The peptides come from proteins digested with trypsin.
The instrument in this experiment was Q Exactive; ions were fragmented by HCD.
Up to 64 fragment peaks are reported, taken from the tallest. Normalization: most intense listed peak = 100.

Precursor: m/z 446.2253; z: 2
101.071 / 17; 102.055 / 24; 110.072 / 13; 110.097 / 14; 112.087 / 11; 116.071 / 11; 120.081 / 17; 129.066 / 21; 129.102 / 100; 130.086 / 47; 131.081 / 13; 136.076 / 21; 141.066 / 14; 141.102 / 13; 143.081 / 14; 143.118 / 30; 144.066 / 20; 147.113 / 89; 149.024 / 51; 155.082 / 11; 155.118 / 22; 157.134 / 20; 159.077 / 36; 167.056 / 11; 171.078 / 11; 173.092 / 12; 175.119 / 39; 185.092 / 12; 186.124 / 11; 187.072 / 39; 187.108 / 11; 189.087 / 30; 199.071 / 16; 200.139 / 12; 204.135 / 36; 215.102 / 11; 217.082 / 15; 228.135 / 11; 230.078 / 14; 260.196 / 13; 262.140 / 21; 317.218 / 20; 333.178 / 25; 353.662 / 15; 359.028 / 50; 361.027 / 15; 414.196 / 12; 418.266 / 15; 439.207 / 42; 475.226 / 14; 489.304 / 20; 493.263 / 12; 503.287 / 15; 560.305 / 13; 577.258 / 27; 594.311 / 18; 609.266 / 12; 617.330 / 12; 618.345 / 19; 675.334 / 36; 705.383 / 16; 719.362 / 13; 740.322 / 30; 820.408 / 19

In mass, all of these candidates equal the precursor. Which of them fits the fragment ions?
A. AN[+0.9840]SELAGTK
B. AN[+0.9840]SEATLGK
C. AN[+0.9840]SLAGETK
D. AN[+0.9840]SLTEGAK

Choose B, AN[+0.9840]SEATLGK. How many b and y ions does each candidate match? 6 for A, 9 for B, 5 for C and 5 for D.

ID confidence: high
Peaks accounted for: 129.10 = y1-H2O, 147.11 = y1, 130.09 = y1-NH3, 187.07 = b2, 204.14 = y2, 159.08 = a2, 102.06 = E immonium, 489.30 = y5, 317.22 = y3, 618.35 = y6, 820.41 = y8, 705.38 = y7, 418.27 = y4, 186.12 = y2-H2O, 187.11 = y2-NH3